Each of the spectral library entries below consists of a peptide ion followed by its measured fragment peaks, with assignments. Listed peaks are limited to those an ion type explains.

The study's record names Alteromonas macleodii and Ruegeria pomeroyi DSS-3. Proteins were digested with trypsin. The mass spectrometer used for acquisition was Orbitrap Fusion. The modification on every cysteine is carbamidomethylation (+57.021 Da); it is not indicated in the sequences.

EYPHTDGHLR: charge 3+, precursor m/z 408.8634
158.092   0.101 = y1-NH3
167.093   0.070 = internal GH-CO
175.119   0.678 = y1
195.088   0.123 = internal GH
207.124   0.228 = internal PH-CO
213.135   0.199 = y3^2
221.103   0.082 = internal HT-H2O
235.119   1.000 = internal PH
239.114   0.144 = internal HT
241.645   0.324 = y4^2
265.118   0.626 = a2
279.143   0.126 = y7^3
288.203   0.446 = y2
311.494   0.400 = y8^3
340.677   0.084 = y6-H2O^2
349.682   0.202 = y6^2
402.859   0.102 = prec-H2O^3
418.212   0.661 = y7^2
425.262   0.098 = y3
457.733   0.165 = y8-H2O^2
466.738   0.230 = y8^2
482.284   0.548 = y4
597.310   0.310 = y5
680.348   0.119 = y6-H2O
698.358   0.755 = y6
725.287   0.064 = b6-H2O
835.416   0.138 = y7
Probability: 99%

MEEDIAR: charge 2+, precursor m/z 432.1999
158.092   0.147 = y1-NH3
175.119   0.611 = y1
229.132   0.116 = y2-NH3
233.095   0.682 = a2
245.076   0.105 = internal ED
246.156   0.269 = y2
261.089   0.227 = b2
359.240   0.705 = y3
474.267   0.372 = y4
585.299   0.127 = y5-H2O
603.308   1.000 = y5
714.344   0.186 = y6-H2O
732.351   0.833 = y6
Probability: 99%